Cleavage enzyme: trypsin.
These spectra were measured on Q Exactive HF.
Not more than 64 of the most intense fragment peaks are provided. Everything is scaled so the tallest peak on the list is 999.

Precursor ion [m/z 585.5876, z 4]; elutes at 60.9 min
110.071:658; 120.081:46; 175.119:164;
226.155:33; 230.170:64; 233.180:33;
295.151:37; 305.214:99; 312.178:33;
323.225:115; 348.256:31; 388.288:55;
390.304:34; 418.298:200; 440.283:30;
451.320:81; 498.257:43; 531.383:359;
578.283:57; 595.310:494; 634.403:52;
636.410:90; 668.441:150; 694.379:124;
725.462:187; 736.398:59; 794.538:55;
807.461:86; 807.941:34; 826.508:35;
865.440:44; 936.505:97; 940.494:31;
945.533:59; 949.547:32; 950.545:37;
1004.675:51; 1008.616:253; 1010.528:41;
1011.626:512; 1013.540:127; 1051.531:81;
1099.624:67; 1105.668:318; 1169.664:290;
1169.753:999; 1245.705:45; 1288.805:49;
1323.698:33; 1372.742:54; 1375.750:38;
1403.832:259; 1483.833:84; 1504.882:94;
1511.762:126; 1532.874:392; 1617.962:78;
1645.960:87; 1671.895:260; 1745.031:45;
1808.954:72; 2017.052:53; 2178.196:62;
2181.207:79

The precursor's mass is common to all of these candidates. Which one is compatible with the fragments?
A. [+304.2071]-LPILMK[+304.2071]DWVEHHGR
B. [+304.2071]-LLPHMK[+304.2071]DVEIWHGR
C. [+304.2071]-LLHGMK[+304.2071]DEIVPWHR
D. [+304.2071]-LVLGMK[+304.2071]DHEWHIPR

Which one? C, [+304.2071]-LLHGMK[+304.2071]DEIVPWHR.

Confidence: 99%
Peak assignments: 110.071: Imm-H | 175.119: y1 | 295.151: y2-NH3 | 305.214: cleaved tag | 312.178: y2 | 390.304: a1 | 418.298: b1 | 498.257: y3 | 531.383: b2 | 578.283: y4-NH3 | 595.310: y4 | 668.441: b3 | 694.379: y5 | 725.462: b4 | 736.398: internal GMK[+304.2071]D | 807.461: y6 | 807.941: y10++ | 936.505: y7 | 1051.531: y8 | 1288.805: b6 | 1403.832: b7 | 1483.833: y9 | 1504.882: a8 | 1532.874: b8 | 1617.962: a9 | 1645.960: b9 | 1671.895: y11 | 1745.031: b10 | 1808.954: y12